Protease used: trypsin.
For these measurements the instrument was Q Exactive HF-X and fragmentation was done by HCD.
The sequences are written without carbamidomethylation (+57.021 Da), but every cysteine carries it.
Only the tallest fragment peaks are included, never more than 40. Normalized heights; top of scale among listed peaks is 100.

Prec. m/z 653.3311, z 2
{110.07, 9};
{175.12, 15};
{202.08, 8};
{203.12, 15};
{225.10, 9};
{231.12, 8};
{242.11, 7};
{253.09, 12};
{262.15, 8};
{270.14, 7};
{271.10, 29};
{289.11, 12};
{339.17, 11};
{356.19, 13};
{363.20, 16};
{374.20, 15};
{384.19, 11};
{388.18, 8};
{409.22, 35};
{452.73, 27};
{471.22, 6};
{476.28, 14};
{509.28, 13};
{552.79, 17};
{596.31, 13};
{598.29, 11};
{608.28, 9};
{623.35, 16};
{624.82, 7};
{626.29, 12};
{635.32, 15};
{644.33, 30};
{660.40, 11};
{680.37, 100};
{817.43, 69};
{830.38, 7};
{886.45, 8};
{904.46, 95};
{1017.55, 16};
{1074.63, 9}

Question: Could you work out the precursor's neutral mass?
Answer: The neutral mass is 1304.648 Da, from (m/z − 1.00728) × 2.

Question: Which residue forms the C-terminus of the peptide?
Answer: Arginine, R.

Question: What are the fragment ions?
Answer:
imm. H 110.07
y1 175.12
b3 202.08
internal SH 225.10
y2 262.15
b4-18 271.10
b4 289.11
y3 363.20
b5-18 384.19
y7^2 409.22
y8^2 452.73
b6-18 471.22
y4 476.28
y9^2 509.28
y10^2 552.79
y11^2 596.31
a7 598.29
b7-18 608.28
y5 623.35
y12^2 624.82
b7 626.29
precursor-18^2 644.33
y6 680.37
y7 817.43
b9 830.38
y8-18 886.45
y8 904.46
y9 1017.55

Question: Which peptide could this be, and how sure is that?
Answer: GGSSLSHGFLTSR
ID confidence: 99%
Competing matches: none found

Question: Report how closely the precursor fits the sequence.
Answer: Since the calculated m/z is 653.3309, the error works out to +0.3 ppm.